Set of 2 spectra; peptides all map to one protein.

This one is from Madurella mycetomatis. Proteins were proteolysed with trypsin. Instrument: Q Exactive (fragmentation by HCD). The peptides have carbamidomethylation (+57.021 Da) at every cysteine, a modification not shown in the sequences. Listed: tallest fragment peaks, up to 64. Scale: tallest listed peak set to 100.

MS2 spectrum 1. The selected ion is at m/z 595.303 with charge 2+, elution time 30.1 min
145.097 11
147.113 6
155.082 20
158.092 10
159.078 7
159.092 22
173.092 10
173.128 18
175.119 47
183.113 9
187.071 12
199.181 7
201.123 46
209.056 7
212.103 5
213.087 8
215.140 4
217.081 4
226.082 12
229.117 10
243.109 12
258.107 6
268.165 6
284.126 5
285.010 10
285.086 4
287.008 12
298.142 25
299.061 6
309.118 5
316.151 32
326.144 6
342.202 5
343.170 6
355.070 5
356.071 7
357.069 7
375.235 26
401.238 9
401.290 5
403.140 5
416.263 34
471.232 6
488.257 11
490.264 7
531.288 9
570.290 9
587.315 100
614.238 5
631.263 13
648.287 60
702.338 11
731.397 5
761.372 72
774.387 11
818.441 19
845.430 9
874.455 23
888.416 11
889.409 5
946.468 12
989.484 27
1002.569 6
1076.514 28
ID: LSDILCQNAR
Conf.: 0.99
Assigned peaks:
- 158.092: y1-17
- 173.128: a2
- 175.119: y1
- 183.113: b2-18
- 201.123: b2
- 229.117: int. DI
- 243.109: int. QN
- 298.142: b3-18
- 316.151: b3
- 342.202: int. DIL
- 343.170: y3-17
- 403.140: int. CQN
- 471.232: y4-17
- 488.257: y4
- 631.263: y5-17
- 648.287: y5
- 761.372: y6
- 874.455: y7
- 989.484: y8
- 1076.514: y9

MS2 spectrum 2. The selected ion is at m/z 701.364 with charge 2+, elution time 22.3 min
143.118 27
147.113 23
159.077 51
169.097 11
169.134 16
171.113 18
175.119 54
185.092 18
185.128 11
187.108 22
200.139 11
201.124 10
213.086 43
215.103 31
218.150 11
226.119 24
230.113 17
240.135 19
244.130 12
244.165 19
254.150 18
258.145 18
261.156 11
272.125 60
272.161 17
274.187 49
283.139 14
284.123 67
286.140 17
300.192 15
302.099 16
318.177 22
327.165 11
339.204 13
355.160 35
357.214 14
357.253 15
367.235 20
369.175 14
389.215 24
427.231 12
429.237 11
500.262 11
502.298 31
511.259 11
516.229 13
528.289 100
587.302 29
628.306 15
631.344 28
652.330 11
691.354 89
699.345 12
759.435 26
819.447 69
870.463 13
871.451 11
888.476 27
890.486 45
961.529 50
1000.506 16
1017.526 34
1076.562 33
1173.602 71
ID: VDGLEEKELAGNK
Conf.: 0.99
Assigned peaks:
- 147.113: y1
- 187.108: a2
- 215.103: b2
- 244.130: a3
- 261.156: y2
- 272.125: b3
- 286.140: int. DGL
- 318.177: y3
- 389.215: y4
- 500.262: y9-18^2
- 502.298: y5
- 516.229: int. EEKE
- 628.306: b12^2
- 631.344: y6
- 759.435: y7
- 870.463: y8-18
- 871.451: y8-17
- 888.476: y8
- 1000.506: y9-17
- 1017.526: y9

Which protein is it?
Adenylosuccinate synthetase (MMYC01_203064, A0A175W7W3).

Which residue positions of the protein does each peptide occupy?
LSDILCQNAR (18-27), VDGLEEKELAGNK (113-125).

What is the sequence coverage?
23 of the 419 residues, or 5%.